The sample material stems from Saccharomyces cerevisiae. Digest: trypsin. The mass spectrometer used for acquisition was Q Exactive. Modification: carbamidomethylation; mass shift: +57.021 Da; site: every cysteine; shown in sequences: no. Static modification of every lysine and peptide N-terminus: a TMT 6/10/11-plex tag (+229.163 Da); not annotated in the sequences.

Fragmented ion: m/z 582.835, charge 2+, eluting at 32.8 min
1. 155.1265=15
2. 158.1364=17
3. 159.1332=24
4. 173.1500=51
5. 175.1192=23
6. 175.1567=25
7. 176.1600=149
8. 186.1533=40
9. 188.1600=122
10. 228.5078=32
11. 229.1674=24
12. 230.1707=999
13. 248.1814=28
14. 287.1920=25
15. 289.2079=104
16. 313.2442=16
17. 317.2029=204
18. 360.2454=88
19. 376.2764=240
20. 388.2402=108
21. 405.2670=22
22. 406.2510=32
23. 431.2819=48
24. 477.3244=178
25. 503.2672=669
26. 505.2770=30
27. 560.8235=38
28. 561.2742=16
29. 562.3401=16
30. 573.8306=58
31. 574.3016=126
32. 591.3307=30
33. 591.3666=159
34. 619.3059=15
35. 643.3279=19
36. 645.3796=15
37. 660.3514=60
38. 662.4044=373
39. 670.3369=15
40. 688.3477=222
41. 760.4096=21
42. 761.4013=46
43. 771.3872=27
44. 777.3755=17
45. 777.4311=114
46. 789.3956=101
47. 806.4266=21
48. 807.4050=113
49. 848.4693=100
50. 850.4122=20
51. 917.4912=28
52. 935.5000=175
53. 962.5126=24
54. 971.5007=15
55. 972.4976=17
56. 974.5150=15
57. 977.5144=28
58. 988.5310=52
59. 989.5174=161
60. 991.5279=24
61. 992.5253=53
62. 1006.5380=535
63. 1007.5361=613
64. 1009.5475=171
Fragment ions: 230.1707 is tag ion | 289.2079 is a1 | 317.2029 is b1 | 360.2454 is a2 | 376.2764 is y1 | 388.2402 is b2 | 477.3244 is y2 | 503.2672 is b3 | 573.8306 is precursor-18^2 | 574.3016 is b4 | 591.3666 is y3 | 645.3796 is y4-17 | 660.3514 is a5 | 662.4044 is y4 | 670.3369 is b5-18 | 688.3477 is b5 | 760.4096 is y5-17 | 761.4013 is a6 | 771.3872 is b6-18 | 777.4311 is y5 | 789.3956 is b6 | 848.4693 is y6
Peptide: SADANTK
Estimated confidence: 0.99
Monoisotopic mass: 1163.6552 Da
Explained intensity: 58%
Bonds covered: 6 of 6
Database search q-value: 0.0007
From protein: Phosphoglycerate kinase (PGK1, P00560)
Position in protein: 291-297
Measured neutral mass: 1163.655 Da
Residues the ladder does not order: none